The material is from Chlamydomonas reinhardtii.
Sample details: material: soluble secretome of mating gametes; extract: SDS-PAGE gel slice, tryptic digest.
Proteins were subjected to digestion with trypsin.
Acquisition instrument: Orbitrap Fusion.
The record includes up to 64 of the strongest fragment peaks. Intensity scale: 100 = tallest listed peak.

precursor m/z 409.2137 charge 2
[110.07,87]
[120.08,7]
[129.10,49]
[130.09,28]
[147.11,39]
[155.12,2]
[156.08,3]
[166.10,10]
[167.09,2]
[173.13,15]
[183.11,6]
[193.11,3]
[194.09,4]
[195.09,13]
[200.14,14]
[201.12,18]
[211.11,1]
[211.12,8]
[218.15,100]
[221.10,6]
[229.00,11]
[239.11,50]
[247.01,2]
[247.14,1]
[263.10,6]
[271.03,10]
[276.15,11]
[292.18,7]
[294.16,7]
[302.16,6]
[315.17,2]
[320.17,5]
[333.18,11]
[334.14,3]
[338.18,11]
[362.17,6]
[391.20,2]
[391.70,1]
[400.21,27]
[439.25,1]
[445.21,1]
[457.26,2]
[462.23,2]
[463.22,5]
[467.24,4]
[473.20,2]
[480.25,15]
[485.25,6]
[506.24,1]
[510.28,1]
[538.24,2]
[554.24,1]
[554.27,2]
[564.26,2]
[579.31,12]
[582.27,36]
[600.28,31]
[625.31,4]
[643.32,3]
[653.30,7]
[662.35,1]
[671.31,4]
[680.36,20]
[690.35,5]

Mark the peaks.
* 147.11 = y1
* 218.15 = y2
* 333.18 = y3
* 480.25 = y4
* 579.31 = y5
* 680.36 = y6
* 239.11 = b2
* 338.18 = b3
* 485.25 = b4
* 600.28 = b5
* 671.31 = b6
* 129.10 = y1-H2O
* 130.09 = y1-NH3
* 200.14 = y2-H2O
* 201.12 = y2-NH3
* 315.17 = y3-H2O
* 462.23 = y4-H2O
* 463.22 = y4-NH3
* 662.35 = y6-H2O
* 221.10 = b2-H2O
* 320.17 = b3-H2O
* 467.24 = b4-H2O
* 582.27 = b5-H2O
* 653.30 = b6-H2O
* 211.12 = a2
* 457.26 = a4
* 643.32 = a6
* 400.21 = parent-H2O^2
* 247.14 = internal-VF
* 263.10 = internal-FD
* 334.14 = internal-FDA
* 362.17 = internal-VFD
* 110.07 = immonium H
* 120.08 = immonium F

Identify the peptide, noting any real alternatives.
1) HTVFDAK, 0.99